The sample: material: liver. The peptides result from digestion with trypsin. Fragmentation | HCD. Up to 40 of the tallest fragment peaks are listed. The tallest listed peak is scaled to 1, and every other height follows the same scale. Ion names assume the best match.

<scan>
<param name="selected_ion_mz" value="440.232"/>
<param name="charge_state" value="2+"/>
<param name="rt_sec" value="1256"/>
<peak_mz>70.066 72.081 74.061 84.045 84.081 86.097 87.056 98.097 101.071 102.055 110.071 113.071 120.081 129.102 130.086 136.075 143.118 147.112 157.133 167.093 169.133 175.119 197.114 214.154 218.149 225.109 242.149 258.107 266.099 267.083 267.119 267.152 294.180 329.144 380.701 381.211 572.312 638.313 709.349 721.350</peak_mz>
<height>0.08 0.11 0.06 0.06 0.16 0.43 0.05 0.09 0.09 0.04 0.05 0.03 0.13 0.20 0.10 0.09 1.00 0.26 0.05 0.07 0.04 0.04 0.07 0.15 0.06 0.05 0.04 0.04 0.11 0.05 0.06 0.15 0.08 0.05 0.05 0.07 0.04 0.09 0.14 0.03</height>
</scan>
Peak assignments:
  147.112 y1
  218.149 y2
  381.211 y3
  638.313 y5
  709.349 y6
  242.149 b2
  129.102 y1-H2O
  130.086 y1-NH3
  143.118 a1
  214.154 a2
  258.107 internal EQ
  329.144 internal AEQ
  84.045 immonium E-H2O
  84.081 immonium K-NH3
  86.097 immonium L/I
  101.071 immonium Q
  102.055 immonium E
  136.075 immonium Y
Hits:
1) (cam)-LAEQYAK: 90%
Mods: carbamidomethylation on the N-terminus | Elemental formula: C39H62N10O13 | Backbone bonds with an ion: 5 of 6 | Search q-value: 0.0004